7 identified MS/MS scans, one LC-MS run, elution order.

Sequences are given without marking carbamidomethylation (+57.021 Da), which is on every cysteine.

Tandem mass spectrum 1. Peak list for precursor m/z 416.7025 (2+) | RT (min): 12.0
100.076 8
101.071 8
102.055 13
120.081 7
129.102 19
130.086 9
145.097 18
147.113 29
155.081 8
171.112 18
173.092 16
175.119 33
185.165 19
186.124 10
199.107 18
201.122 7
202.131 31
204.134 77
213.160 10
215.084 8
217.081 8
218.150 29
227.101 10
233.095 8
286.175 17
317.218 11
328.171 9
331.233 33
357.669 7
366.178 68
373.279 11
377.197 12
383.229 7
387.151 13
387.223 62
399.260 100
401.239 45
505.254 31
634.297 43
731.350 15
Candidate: TPEQAMR
Estimated confidence: 0.99
Also possible: none in contention
PTMs: none
Elemental formula: C33H57N11O12S
Explained intensity: 30%
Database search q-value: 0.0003
Observed mass: 831.390 Da
Identified fragments: 175.119 y1, 377.197 y3, 505.254 y4, 634.297 y5, 731.350 y6, 366.178 y6^2, 199.107 b2, 357.669 y6-NH3^2, 171.112 a2, 101.071 imm(Q), 102.055 imm(E)

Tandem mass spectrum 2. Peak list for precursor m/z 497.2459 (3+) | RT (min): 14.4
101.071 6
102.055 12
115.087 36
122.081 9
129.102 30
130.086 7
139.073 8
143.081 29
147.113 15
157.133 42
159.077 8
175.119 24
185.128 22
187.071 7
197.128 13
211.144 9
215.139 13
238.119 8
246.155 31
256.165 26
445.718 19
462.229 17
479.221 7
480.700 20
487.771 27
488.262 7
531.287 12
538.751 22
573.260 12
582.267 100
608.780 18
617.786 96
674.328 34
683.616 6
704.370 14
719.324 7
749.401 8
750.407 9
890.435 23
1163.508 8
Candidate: AALASGEGENKSEAR
Estimated confidence: 0.99
Also possible: none in contention
PTMs: none
Elemental formula: C59H100N20O25
Explained intensity: 72%
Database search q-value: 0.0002
Source protein: RRM domain-containing protein (AXG93_855s1020, A0A176VXT8)
Observed mass: 1488.716 Da
Identified fragments: 175.119 y1, 246.155 y2, 462.229 y4, 704.370 y6, 890.435 y8, 445.718 y8^2, 538.751 y10^2, 582.267 y11^2, 617.786 y12^2, 674.328 y13^2, 143.081 b2, 256.165 b3, 573.260 y11-H2O^2, 608.780 y12-H2O^2, 115.087 a2, 157.133 int(AL-CO), 159.077 int(AS), 185.128 int(AL), 187.071 int(GE), 102.055 imm(E)

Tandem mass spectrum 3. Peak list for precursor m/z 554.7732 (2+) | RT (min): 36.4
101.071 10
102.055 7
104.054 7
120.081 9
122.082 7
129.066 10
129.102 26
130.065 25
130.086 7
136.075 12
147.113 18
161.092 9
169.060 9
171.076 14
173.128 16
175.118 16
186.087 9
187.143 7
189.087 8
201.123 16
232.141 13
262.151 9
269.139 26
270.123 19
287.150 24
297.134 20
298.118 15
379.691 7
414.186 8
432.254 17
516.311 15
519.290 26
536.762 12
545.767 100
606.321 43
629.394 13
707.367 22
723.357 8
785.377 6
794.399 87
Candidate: QWSTSSGISR
Estimated confidence: 0.99
Also possible: none in contention
PTMs: none
Elemental formula: C46H73N15O17
Explained intensity: 62%
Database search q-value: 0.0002
Observed mass: 1107.532 Da
Identified fragments: 175.118 y1, 262.151 y2, 432.254 y4, 519.290 y5, 606.321 y6, 707.367 y7, 794.399 y8, 297.134 b2-H2O, 298.118 b2-NH3, 101.071 a1, 287.150 a2, 545.767 precursor-H2O^2, 161.092 int(ST-CO), 171.076 int(ST-H2O), 173.128 int(IS-CO), 189.087 int(ST), 201.123 int(IS)

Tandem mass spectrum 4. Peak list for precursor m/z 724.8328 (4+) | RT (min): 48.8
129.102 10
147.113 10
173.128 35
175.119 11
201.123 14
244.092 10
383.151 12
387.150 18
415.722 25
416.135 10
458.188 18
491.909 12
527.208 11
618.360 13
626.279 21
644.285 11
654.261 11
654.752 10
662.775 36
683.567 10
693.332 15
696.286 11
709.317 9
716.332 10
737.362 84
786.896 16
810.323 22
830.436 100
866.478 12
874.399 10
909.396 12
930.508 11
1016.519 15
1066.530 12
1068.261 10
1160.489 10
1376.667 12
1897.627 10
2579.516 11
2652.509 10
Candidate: NMHQNANVGDNEVPSSDASVPDTDVKR
Estimated confidence: 0.90
Also possible: none in contention
PTMs: none
Elemental formula: C116H186N38O47S
Explained intensity: 60%
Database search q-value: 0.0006
Source protein: RCC1-like domain-containing protein (MARPO_0023s0125, A0A2R6XCI8)
Observed mass: 2895.302 Da
Identified fragments: 175.119 y1, 618.360 y5, 830.436 y7, 415.722 y7^2, 1376.667 y13, 737.362 y14^2, 491.909 y14^3, 786.896 y15^2, 383.151 b3, 696.286 b6, 810.323 b7, 909.396 b8, 662.775 b12^2, 654.261 b12-NH3^2, 244.092 int(NE), 387.150 int(PSSD), 458.188 int(DNEV)

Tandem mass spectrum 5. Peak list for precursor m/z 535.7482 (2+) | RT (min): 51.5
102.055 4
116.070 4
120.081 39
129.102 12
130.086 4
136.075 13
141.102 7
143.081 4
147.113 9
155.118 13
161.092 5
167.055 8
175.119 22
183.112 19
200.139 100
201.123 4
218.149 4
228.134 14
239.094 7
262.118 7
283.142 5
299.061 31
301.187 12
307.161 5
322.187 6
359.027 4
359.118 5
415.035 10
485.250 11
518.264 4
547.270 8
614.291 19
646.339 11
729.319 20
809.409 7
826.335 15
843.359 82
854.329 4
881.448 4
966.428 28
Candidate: NINDEYFR
Estimated confidence: 0.99
Also possible: none in contention
PTMs: none
Elemental formula: C47H67N13O16
Explained intensity: 59%
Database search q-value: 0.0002
Observed mass: 1069.482 Da
Identified fragments: 175.119 y1, 322.187 y2, 485.250 y3, 614.291 y4, 729.319 y5, 843.359 y6, 228.134 b2, 826.335 y6-NH3, 200.139 a2, 359.118 int(NDE), 102.055 imm(E), 120.081 imm(F), 136.075 imm(Y)

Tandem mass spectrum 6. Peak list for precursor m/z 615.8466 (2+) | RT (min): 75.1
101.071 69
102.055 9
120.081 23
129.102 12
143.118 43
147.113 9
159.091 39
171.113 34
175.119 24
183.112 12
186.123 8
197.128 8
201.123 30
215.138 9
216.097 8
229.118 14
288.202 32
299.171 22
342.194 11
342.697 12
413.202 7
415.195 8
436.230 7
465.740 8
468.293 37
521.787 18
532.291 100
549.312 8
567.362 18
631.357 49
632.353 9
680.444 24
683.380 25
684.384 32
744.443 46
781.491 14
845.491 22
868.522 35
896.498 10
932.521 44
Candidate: GLQSTLVPM(ox)LR
Estimated confidence: 0.99
Also possible: none in contention
PTMs: oxidation on M9
Elemental formula: C53H95N15O16S
Explained intensity: 69%
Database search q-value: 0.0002
Source protein: Lipoxygenase (AXG93_2507s1220, A0A176W5K5)
Observed mass: 1229.679 Da
Identified fragments: 175.119 y1, 288.202 y2, 532.291 y4, 631.357 y5, 744.443 y6, 845.491 y7, 932.521 y8, 171.113 b2, 299.171 b3, 468.293 y4-CH4SO, 567.362 y5-CH4SO, 680.444 y6-CH4SO, 781.491 y7-CH4SO, 868.522 y8-CH4SO, 521.787 y9-H2O^2, 143.118 a2, 197.128 int(VP), 215.138 int(TL), 216.097 int(QS), 101.071 imm(Q)

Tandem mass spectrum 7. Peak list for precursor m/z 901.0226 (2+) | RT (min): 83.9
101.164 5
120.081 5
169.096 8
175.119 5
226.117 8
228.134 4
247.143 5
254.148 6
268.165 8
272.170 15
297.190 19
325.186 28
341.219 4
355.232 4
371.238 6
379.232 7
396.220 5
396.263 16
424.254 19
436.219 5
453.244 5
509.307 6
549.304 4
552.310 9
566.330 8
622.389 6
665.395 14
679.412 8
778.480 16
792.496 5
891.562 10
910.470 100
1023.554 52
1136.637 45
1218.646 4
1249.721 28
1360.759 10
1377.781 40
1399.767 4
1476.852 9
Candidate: VGPAVQLILPQNAEVPR
Estimated confidence: 0.99
Also possible: none in contention
PTMs: none
Elemental formula: C81H137N23O23
Explained intensity: 86%
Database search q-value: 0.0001
Source protein: UBA domain-containing protein (AXG93_150s1030, A0A176WDX5)
Observed mass: 1800.031 Da
Identified fragments: 175.119 y1, 272.170 y2, 371.238 y3, 910.470 y8, 1023.554 y9, 1136.637 y10, 1249.721 y11, 1377.781 y12, 1476.852 y13, 254.148 b3, 325.186 b4, 424.254 b5, 552.310 b6, 665.395 b7, 778.480 b8, 891.562 b9, 1360.759 y12-NH3, 297.190 a4, 169.096 int(PA), 226.117 int(PQ), 228.134 int(VQ), 268.165 int(PAV), 341.219 int(VQL), 355.232 int(QLI), 396.220 int(PAVQ), 453.244 int(LPQN), 509.307 int(PAVQL), 622.389 int(PAVQLI)

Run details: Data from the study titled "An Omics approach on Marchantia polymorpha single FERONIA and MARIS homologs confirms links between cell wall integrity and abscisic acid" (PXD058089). The specimen is from Marchantia polymorpha. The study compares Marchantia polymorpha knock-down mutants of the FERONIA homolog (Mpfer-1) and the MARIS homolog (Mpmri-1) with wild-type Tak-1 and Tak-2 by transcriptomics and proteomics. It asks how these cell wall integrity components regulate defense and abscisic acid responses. Sample conditions: run type: fraction series; material: thallus with rhizoids; pooled conditions: Tak-1, Tak-2, Mpfer-1, Mpmri-1; extract: strong cation exchange fractionation; fraction: SCX fraction 6. The peptides come from proteins digested with trypsin. Acquisition: HCD on Q Exactive Plus.